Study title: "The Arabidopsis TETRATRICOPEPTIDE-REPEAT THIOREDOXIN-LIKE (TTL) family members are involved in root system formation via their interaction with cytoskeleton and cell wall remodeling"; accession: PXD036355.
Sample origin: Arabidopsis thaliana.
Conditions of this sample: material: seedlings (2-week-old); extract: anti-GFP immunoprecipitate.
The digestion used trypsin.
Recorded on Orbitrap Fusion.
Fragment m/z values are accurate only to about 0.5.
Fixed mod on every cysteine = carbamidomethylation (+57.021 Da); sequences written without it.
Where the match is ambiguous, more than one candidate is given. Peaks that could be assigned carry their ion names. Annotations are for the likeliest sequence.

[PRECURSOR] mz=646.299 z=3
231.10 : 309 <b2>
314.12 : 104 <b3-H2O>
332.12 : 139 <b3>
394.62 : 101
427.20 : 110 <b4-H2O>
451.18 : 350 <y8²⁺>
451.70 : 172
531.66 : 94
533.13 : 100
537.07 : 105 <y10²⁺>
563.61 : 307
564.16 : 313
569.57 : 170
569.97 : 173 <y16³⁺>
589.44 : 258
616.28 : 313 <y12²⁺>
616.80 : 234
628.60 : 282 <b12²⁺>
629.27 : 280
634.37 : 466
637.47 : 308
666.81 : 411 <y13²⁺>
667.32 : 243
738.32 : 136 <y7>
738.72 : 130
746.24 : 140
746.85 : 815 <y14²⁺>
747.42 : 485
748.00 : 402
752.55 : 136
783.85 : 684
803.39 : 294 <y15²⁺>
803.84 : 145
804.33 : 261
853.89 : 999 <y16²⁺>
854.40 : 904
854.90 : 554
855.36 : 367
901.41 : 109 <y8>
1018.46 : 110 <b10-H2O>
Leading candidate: TETLCTGTGN[Deamidated]YGHGNVVR - fairly high, 85%
Theoretical neutral mass: 1935.8745 Da
Share of listed intensity explained: 40%
Cleavages seen: 9 of 17
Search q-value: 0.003
Stretches of unproven order: T1-E2, G7-T8, G9-N10, H13-R18